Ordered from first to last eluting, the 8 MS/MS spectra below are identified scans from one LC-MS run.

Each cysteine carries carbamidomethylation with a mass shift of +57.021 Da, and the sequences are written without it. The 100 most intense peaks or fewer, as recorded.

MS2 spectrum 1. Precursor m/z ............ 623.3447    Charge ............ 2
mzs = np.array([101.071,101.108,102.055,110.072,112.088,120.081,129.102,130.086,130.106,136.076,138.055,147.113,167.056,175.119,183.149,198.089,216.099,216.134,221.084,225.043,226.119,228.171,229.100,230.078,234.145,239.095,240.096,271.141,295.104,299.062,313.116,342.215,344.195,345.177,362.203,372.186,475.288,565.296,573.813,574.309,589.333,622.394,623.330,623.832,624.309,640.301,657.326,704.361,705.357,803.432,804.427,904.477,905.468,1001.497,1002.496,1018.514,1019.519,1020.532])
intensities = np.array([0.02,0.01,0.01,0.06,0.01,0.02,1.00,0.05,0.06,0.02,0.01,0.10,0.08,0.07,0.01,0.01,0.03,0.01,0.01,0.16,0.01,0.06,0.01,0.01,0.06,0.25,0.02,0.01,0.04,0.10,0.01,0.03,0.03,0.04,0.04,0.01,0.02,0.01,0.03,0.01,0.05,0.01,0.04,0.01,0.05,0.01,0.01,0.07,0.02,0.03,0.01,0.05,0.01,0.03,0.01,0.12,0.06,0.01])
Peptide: VKNTVDNLQSK
Estimated probability: 0.99
Peak assignments: y1 (147.11), y2 (234.15), y3 (362.20), y4 (475.29), y5 (589.33), y6 (704.36), y7 (803.43), y8 (904.48), y9 (1018.51), y10^2+ (573.81), b2 (228.17), b3 (342.22), y1-H2O (129.10), y1-NH3 (130.09), y2-H2O (216.13), y3-H2O (344.20), y3-NH3 (345.18), y9-NH3 (1001.50), y10-NH3^2+ (565.30), Imm-Q (101.07), Imm-K (101.11), y1-H2O isotope (130.11), y9-NH3 isotope (1002.50), y9 isotope (1019.52)

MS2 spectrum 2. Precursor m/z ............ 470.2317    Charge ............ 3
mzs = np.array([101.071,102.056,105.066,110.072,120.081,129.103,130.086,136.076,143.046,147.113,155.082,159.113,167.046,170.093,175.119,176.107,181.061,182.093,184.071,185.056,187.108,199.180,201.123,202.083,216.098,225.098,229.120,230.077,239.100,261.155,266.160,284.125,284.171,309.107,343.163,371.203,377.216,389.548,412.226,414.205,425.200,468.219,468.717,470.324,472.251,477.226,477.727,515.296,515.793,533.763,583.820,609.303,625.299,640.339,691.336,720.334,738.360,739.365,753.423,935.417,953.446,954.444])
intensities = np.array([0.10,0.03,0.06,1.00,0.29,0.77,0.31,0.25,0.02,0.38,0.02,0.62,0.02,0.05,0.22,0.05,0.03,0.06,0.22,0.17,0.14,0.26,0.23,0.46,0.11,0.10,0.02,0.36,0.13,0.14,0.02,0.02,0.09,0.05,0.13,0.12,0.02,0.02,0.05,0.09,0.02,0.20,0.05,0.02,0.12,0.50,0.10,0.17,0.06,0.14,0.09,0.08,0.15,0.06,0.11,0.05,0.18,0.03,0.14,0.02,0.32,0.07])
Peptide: NDLISQEHTSHK
Estimated probability: 0.99
Peak assignments: y1 (147.11), y2 (284.17), y3 (371.20), y4 (472.25), y5 (609.30), y6 (738.36), y8 (953.45), y8^2+ (477.23), y9^2+ (533.76), b2 (230.08), b3 (343.16), y1-H2O (129.10), y1-NH3 (130.09), y2-H2O (266.16), y6-H2O (720.33), y7-NH3^2+ (425.20), y8-H2O (935.42), y8-H2O^2+ (468.22), a2 (202.08), int. IS (201.12), int. SQ (216.10), int. SH (225.10), int. DL (229.12), Imm-Q (101.07), Imm-E (102.06), Imm-H (110.07), y8-H2O^2+ isotope (468.72), y8^2+ isotope (477.73), y6 isotope (739.37), y8 isotope (954.44)

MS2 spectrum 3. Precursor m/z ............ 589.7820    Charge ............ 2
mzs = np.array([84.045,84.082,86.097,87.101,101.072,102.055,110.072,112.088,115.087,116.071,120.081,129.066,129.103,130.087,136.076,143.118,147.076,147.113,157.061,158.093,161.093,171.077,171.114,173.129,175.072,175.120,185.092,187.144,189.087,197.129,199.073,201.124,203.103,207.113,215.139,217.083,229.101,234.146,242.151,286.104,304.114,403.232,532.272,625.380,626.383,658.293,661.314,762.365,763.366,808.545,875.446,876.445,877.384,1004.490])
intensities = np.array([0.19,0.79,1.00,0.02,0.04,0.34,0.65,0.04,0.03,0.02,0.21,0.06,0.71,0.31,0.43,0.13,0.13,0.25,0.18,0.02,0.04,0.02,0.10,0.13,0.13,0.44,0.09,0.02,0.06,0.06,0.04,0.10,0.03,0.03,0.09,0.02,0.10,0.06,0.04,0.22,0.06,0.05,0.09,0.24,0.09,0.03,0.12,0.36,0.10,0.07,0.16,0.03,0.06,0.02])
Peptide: SSELTEEVER
Estimated probability: 0.99
Peak assignments: y1 (175.12), y3 (403.23), y4 (532.27), y5 (661.31), y6 (762.37), y7 (875.45), y8 (1004.49), b2 (175.07), b3 (304.11), y1-NH3 (158.09), b2-H2O (157.06), b3-H2O (286.10), a2 (147.08), Imm-E-H2O (84.05), Imm-L/I (86.10), Imm-E (102.06), Imm-R-NH3 (112.09), Imm-L/I isotope (87.10), y6 isotope (763.37), y7 isotope (876.45)

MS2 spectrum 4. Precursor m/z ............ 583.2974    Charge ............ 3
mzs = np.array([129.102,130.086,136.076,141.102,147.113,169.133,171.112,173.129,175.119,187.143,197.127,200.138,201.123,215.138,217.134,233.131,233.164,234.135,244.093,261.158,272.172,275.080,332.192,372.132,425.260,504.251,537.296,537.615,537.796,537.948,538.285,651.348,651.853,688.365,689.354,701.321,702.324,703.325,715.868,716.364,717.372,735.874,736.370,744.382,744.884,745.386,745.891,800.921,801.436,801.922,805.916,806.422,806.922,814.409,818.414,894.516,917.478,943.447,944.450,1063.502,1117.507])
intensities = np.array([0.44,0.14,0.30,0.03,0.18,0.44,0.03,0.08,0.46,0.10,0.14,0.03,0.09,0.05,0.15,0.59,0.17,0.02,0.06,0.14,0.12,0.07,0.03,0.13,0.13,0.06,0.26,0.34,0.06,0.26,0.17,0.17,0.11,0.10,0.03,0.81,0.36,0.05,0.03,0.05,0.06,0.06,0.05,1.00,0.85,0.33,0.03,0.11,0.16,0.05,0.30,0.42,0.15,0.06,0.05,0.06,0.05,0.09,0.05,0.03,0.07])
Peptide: M[+15.9949]IGEIDRVTYEHLR
Estimated probability: 0.99
Peak assignments: y1 (175.12), y3 (425.26), y5 (717.37), y6 (818.41), y7 (917.48), y8^2+ (537.30), y10^2+ (651.35), y11^2+ (715.87), y12^2+ (744.38), y13^2+ (800.92), y12-NH3^2+ (735.87), b2-CH4SO (197.13), a2 (233.13), Imm-Y (136.08), a2 isotope (234.14), y8^2+ isotope (537.80), y10^2+ isotope (651.85), y12-NH3^2+ isotope (736.37), y12^2+ isotope (744.88), y12^2+ 2nd isotope (745.39), y12^2+ 3rd isotope (745.89)
Likely also present: LRSDGGDIELDQLNAK [z=3] - y1 (147.11), y3 (332.19), y6 (688.37), b7 (701.32), b8 (814.41), b9 (943.45)

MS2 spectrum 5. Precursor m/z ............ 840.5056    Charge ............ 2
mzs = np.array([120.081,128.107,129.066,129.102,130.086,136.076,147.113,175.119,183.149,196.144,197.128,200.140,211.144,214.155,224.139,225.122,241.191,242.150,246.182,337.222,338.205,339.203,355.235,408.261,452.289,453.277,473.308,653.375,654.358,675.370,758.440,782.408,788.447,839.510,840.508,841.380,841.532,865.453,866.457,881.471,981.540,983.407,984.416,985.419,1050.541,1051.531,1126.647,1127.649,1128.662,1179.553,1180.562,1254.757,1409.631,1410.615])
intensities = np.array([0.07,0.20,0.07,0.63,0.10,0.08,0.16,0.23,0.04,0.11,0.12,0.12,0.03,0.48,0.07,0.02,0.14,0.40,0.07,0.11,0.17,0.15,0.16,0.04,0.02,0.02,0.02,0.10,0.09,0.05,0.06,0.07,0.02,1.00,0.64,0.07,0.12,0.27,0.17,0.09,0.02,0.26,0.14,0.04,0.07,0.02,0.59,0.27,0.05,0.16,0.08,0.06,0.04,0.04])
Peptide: QILAKPIQLSDQVVK
Estimated probability: 0.99
Peak assignments: y1 (147.11), y2 (246.18), y4 (473.31), y6 (675.37), y7 (788.45), y10 (1126.65), y11 (1254.76), b2 (242.15), b3 (355.24), y1-H2O (129.10), y1-NH3 (130.09), b2-H2O (224.14), b2-NH3 (225.12), b3-H2O (337.22), b3-NH3 (338.21), b4-H2O (408.26), b14-H2O^2+ (758.44), a2 (214.16), p^2+ (840.51), int. PI-CO (183.15), int. AK (200.14), int. PI (211.14), int. PIQ (339.20), int. PIQL (452.29), y10 isotope (1127.65), y10 2nd isotope (1128.66)

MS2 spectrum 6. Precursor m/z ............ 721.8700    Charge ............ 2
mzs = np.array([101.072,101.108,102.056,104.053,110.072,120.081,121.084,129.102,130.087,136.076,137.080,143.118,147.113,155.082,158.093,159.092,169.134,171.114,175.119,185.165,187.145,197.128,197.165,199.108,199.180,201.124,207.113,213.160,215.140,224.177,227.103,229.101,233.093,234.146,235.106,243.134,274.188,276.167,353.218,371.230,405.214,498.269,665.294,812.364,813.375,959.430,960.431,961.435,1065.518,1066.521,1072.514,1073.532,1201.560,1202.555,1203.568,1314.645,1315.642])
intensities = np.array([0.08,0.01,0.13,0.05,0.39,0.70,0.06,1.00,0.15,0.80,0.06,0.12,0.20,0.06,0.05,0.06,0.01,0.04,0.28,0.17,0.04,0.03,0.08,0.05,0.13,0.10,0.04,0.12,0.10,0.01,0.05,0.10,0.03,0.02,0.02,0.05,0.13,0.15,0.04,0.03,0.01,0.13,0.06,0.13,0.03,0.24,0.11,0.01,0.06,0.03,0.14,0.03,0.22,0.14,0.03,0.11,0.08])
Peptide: KLEIFFMEETR
Estimated probability: 0.99
Peak assignments: y1 (175.12), y2 (276.17), y3 (405.21), y5 (665.29), y6 (812.36), y7 (959.43), y8 (1072.51), y9 (1201.56), y10 (1314.65), b3 (371.23), y1-NH3 (158.09), b2-H2O (224.18), b3-H2O (353.22), a1 (101.11), Imm-E (102.06), Imm-M (104.05), Imm-F (120.08), Imm-F isotope (121.08), y7 isotope (960.43), y7 2nd isotope (961.44), y9 isotope (1202.56), y9 2nd isotope (1203.57), y10 isotope (1315.64)

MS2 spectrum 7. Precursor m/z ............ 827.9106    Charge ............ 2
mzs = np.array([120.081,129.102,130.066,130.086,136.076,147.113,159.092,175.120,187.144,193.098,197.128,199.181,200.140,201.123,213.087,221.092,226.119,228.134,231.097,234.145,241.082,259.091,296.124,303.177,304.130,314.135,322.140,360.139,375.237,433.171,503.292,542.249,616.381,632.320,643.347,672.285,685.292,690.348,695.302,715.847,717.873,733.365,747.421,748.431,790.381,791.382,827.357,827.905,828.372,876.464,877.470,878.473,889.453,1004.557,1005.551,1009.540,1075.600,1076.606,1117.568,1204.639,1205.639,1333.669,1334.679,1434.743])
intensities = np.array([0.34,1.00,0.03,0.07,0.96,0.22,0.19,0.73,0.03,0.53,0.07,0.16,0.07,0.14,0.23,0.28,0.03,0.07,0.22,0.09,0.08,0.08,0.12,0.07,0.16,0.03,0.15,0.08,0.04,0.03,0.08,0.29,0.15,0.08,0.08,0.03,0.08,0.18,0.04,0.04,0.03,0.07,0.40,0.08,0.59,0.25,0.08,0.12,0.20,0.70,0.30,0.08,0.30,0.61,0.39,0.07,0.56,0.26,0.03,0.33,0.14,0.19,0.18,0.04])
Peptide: GYTEEAKEMLQSIR
Estimated probability: 0.99
Peak assignments: y1 (175.12), y3 (375.24), y4 (503.29), y5 (616.38), y6 (747.42), y7 (876.46), y8 (1004.56), y9 (1075.60), y10 (1204.64), y11 (1333.67), y12 (1434.74), y12^2+ (717.87), b2 (221.09), b3 (322.14), b3-H2O (304.13), b4-H2O (433.17), a2 (193.10), int. AK (200.14), int. SI (201.12), int. TE-H2O (213.09), int. TE (231.10), int. EE-H2O (241.08), int. EE (259.09), int. TEE (360.14), Imm-Y (136.08), y6 isotope (748.43), y7 isotope (877.47), y7 2nd isotope (878.47), y9 isotope (1076.61), y10 isotope (1205.64), y11 isotope (1334.68)

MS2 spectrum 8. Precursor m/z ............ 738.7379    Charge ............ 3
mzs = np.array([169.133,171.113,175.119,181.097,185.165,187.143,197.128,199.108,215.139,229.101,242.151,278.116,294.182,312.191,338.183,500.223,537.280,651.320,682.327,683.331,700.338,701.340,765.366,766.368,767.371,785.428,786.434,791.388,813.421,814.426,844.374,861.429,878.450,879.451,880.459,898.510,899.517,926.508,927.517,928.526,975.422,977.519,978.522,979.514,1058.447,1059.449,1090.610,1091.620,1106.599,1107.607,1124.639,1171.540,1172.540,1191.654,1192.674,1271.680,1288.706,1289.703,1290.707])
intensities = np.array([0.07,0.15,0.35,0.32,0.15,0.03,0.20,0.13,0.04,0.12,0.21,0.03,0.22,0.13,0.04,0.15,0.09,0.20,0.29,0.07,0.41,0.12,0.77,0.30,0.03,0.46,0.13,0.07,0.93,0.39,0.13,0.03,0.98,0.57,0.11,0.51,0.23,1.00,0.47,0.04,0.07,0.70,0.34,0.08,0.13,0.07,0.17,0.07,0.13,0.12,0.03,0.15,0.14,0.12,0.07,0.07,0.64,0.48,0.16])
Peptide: GNRGDVTILPTLVINNAQYR
Estimated probability: 0.99
Peak assignments: y1 (175.12), y2 (338.18), y4 (537.28), y5 (651.32), y6 (765.37), y7 (878.45), y8 (977.52), y9 (1090.61), y10 (1191.65), y11 (1288.71), b5 (500.22), b7 (700.34), b8 (813.42), b9 (926.51), y7-NH3 (861.43), y11-NH3 (1271.68), b7-H2O (682.33), b11-H2O (1106.60), a8 (785.43), a9 (898.51), p^2+ (1107.61), int. PT-CO (171.11), int. PT-H2O (181.10), int. TI-CO (187.14), int. TI-H2O (197.13), int. PT (199.11), int. TI (215.14), int. LPT-H2O (294.18), int. LPT (312.19), b7-H2O isotope (683.33), b7 isotope (701.34), y6 isotope (766.37), y6 2nd isotope (767.37), a8 isotope (786.43), b8 isotope (814.43), y7 isotope (879.45), y7 2nd isotope (880.46), a9 isotope (899.52), b9 isotope (927.52), b9 2nd isotope (928.53), y8 isotope (978.52), y9 isotope (1091.62), y11 isotope (1289.70), y11 2nd isotope (1290.71)

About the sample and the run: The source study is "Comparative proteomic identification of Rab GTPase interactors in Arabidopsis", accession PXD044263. Species of origin: Arabidopsis thaliana. The study sought candidate interactors of post-Golgi Rab GTPases in Arabidopsis roots. GFP-tagged RAB-A5c, RAB-A2a and RAB-G3f were pulled down with anti-GFP beads from crosslinked microsomes, with untagged wild-type Col-0 plants as control, about three replicates per line. Interactor lists were ranked by comparing the proteomes. Sample conditions: strain: Col-0; material: roots; treatment: naphthyl acetic acid; dose: 5 µM; time: 3 days after treatment (17 days growth); medium: 0.3x Murashige and Skoog, 1% sucrose, liquid; extract: anti-GFP co-immunoprecipitation of crosslinked microsomes. The proteins underwent trypsin digestion. Mass spectrometer: Q Exactive.